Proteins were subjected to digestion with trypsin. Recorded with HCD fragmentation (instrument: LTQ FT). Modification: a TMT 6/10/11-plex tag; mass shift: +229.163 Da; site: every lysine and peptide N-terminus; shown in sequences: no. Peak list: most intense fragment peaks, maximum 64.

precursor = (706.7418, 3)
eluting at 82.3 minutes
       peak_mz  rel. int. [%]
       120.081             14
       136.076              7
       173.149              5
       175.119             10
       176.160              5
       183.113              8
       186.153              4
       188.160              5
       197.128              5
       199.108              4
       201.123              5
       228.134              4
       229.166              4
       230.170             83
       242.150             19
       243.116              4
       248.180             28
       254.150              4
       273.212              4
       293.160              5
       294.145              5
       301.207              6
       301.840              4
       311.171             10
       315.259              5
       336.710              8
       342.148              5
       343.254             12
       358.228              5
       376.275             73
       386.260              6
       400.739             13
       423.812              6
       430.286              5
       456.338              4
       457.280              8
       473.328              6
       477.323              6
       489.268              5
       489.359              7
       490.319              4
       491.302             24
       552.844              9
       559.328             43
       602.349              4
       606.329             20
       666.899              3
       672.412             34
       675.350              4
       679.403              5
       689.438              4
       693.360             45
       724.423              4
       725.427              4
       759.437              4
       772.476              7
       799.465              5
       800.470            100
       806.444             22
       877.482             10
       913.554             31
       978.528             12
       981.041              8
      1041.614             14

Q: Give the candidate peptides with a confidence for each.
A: LSELQIQVTALSN[Deamidated]DK (high)

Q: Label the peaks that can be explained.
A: y1 +K (376.275), y2 +D (491.302), y3 +N[Deamidated] (606.329), y4 +S (693.360), y5 +L (806.444), y6 +A (877.482), y7 +T (978.528), b1 +L (343.254), b2 +S (430.286), b3 +E (559.328), b4 +L (672.412), b5 +Q (800.470), b6 +I (913.554), b7 +Q (1041.614), y4-H2O (675.350), a1 (315.259), a5 (772.476), VT-H2O internal (183.113), VT internal (201.123), QV internal (228.134), LQ internal (242.150), tag ion (230.170)